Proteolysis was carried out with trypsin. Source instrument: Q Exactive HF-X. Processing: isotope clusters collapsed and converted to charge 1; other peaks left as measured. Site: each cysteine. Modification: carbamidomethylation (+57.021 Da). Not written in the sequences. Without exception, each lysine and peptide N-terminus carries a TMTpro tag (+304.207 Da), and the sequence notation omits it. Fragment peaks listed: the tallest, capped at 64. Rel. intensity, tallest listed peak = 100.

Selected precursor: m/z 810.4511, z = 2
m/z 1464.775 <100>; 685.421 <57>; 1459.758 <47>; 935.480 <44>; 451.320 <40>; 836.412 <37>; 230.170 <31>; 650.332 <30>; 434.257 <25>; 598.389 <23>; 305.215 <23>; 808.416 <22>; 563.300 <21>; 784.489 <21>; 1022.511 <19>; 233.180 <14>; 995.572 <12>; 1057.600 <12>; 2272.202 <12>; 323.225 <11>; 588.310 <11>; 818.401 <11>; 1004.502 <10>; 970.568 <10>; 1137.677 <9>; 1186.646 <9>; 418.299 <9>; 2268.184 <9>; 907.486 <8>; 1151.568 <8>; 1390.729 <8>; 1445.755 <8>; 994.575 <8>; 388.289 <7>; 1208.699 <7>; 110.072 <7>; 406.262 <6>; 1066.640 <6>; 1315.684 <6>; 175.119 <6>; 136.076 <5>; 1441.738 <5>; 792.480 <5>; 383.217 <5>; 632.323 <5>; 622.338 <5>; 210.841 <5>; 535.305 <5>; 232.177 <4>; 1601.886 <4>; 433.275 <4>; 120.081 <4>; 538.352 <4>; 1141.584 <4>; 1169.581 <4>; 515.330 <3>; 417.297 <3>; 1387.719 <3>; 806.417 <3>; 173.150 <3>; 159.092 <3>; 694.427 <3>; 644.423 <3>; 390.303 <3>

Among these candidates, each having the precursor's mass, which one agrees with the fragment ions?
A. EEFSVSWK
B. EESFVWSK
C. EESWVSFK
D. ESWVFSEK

Choose C, EESWVSFK.

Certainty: 0.99
Peak assignments: 451.320 (y1), 598.389 (y2), 685.421 (y3), 784.489 (y4), 970.568 (y5), 1057.600 (y6), 1186.646 (y7), 434.257 (b1), 563.300 (b2), 650.332 (b3), 836.412 (b4), 935.480 (b5), 1022.511 (b6), 1169.581 (b7), 632.323 (b3-H2O), 818.401 (b4-H2O), 1004.502 (b6-H2O), 1151.568 (b7-H2O), 406.262 (a1), 535.305 (a2), 622.338 (a3), 808.416 (a4), 907.486 (a5), 1141.584 (a7), 120.081 (imm. F), 159.092 (imm. W), 305.215 (whole tag)